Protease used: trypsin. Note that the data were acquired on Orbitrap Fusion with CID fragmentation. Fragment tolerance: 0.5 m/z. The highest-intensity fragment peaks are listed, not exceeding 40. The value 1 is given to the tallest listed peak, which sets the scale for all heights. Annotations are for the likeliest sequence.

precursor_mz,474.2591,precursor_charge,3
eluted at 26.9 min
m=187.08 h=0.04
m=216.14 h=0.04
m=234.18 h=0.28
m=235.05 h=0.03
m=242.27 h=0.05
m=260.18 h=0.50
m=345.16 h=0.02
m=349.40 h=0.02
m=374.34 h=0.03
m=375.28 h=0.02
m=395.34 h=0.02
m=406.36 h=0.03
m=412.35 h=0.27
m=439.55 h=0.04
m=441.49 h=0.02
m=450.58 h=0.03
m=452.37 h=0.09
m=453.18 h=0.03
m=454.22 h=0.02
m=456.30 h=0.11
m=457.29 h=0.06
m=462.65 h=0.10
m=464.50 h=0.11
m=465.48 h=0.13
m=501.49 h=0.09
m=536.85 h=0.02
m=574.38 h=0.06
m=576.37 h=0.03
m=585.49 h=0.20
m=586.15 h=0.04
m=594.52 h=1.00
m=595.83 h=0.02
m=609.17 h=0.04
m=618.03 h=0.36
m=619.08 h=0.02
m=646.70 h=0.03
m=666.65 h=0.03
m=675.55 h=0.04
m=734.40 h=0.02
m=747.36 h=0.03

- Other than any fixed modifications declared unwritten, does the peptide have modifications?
  None to report.

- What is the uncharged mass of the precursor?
  1419.755 Da, found by subtracting 1.00728 from the m/z and multiplying the difference by 3.

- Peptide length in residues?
  A total of 13 residues.

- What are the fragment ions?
  187.08,b2
216.14,y2-H2O
234.18,y2
412.35,y11^3
574.38,y10^2
576.37,y5
585.49,b11-H2O^2
594.52,b11^2
618.03,y11^2
675.55,y12^2

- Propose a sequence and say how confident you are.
  ADSGWKVTVKDSK (99%)

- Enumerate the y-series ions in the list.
  y2, y5, y10, y11 and y12.

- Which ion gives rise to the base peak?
  The peak at m/z 594.52 is b11^2: the first 11 residues (ADSGWKVTVKD), charge 2+.

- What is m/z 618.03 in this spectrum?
  The ion y11^2 accounts for m/z 618.03: the last 11 residues (SGWKVTVKDSK), charge 2+.

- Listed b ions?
  b2 and b11.